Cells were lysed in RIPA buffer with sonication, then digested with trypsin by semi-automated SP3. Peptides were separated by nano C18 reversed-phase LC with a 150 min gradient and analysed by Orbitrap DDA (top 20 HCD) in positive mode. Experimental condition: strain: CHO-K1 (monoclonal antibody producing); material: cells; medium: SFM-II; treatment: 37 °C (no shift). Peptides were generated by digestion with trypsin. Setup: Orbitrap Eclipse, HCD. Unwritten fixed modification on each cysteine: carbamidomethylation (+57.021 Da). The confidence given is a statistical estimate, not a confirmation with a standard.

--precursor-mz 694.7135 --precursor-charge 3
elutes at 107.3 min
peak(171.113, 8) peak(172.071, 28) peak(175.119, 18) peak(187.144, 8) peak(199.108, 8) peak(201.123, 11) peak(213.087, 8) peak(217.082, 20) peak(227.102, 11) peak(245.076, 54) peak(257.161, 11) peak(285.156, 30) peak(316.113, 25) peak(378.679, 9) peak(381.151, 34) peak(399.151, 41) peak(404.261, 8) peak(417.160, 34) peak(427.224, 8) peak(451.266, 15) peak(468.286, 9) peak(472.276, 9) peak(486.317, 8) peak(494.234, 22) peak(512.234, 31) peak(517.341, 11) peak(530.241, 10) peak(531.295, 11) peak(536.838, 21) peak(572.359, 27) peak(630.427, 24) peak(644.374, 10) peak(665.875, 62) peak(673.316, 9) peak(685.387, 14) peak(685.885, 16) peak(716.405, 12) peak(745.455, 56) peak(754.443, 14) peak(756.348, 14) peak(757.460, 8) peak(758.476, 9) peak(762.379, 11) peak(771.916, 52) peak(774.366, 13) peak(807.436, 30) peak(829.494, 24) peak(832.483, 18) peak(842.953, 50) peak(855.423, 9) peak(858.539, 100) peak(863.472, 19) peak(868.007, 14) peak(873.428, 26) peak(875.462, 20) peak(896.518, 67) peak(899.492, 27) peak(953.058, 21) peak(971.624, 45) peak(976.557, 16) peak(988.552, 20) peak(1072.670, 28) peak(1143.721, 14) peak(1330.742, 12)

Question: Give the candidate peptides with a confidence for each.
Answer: {"GNIIAAPDPEKLFQLTQAR": "99%"}

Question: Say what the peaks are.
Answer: 172.071 (b2); 175.119 (y1); 257.161 (a3); 285.156 (b3); 451.266 (b5-18); 665.875 (y11(2+)); 716.405 (y6); 771.916 (y13(2+)); 807.436 (y14(2+)); 842.953 (y15(2+)); 863.472 (y7); 899.492 (y16(2+)); 976.557 (y8); 1330.742 (y11)